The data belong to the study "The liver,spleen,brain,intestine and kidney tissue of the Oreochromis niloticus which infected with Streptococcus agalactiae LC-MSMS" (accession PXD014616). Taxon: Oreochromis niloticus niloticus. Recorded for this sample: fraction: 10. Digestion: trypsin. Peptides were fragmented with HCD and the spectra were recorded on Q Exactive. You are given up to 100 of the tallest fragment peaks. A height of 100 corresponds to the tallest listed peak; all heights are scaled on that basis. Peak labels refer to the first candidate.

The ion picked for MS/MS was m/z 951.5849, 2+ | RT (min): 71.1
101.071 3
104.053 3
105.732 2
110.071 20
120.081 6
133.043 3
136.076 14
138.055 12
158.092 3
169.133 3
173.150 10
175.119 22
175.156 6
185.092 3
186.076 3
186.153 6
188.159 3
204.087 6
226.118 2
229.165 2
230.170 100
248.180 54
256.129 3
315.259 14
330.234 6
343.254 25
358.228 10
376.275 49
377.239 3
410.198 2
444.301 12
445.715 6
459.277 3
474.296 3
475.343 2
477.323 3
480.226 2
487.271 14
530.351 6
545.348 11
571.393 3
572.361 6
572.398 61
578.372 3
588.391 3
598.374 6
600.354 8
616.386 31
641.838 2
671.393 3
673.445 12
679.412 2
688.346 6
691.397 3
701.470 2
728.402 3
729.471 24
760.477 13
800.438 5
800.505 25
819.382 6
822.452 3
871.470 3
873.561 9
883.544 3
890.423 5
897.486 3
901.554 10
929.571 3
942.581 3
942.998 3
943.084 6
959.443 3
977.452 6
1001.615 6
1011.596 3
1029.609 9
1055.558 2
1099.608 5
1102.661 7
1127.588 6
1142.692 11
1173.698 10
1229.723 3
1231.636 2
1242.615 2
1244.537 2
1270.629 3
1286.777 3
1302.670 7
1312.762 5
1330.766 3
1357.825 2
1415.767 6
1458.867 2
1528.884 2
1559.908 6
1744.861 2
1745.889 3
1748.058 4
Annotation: imm Q at 101.071; cleaved tag at 230.170; a1 at 315.259; b1 at 343.254; y1 at 376.275; b2 at 444.301; y2 at 475.343; b3 at 545.348; y3 at 572.398; a4 at 588.391; b4-H2O at 598.374; b4 at 616.386; y4 at 673.445; y11 2+ at 679.412; a5 at 701.470; b5 at 729.471; y5 at 760.477; b6 at 800.505; y6 at 873.561; b7-H2O at 883.544; b7 at 901.554; p-H2O 2+ at 942.581; p-NH3 2+ at 943.084; y7 at 1001.615; b8-H2O at 1011.596; b8 at 1029.609; y8 at 1102.661; b9 at 1142.692; y9 at 1173.698; b10 at 1229.723; y10 at 1286.777; b11-H2O at 1312.762; b11 at 1330.766; y11 at 1357.825; y12 at 1458.867; y13 at 1559.908
Putative peptide: [+229.1629]-LTTALATQLSTPVK[+229.1629], confident
Modified residues: a TMT 6/10/11-plex tag on the N-terminus and a TMT 6/10/11-plex tag on K14; Chemical formula: C80[13C]8H154N18[15N]2O25; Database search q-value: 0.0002; Neutral mass: 1901.155 Da; Order not fixed by the main ion series: none